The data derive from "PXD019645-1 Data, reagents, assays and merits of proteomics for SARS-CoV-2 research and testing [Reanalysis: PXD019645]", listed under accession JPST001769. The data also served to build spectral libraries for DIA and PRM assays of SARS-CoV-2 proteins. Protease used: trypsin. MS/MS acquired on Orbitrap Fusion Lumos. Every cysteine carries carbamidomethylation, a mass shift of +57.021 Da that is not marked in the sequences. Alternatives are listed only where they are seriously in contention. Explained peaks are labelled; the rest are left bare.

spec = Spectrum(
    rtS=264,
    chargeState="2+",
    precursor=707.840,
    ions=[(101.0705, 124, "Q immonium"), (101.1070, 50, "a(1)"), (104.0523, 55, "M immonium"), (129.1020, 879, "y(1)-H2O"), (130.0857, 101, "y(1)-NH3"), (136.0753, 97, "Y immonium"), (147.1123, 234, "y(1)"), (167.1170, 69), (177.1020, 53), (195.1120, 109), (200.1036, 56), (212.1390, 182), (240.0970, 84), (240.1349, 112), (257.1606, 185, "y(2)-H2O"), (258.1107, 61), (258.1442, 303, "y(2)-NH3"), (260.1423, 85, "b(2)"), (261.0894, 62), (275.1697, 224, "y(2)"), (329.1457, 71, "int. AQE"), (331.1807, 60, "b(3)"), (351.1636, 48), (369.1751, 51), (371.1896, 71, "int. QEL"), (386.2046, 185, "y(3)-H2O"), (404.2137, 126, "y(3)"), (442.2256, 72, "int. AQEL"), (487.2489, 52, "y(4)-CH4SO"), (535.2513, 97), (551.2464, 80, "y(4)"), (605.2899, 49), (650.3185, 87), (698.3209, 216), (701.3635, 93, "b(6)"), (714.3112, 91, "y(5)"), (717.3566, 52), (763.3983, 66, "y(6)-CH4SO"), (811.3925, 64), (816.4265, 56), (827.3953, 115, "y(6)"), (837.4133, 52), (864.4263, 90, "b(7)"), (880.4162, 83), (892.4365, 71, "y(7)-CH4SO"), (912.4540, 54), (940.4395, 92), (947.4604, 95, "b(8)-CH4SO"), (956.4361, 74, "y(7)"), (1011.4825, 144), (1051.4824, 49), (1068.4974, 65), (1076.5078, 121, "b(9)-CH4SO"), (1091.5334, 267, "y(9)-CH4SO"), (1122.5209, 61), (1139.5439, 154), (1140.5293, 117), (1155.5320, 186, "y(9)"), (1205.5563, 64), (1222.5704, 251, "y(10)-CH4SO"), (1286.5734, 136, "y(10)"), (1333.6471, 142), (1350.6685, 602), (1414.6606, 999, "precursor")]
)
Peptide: KMAQELYM[+15.9949]EQK [98%]
Elemental formula: C60H99N15O20S2; Theoretical neutral mass: 1413.6632 Da; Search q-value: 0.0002; Observed mass: 1413.665 Da; Residues whose order the peaks leave open: none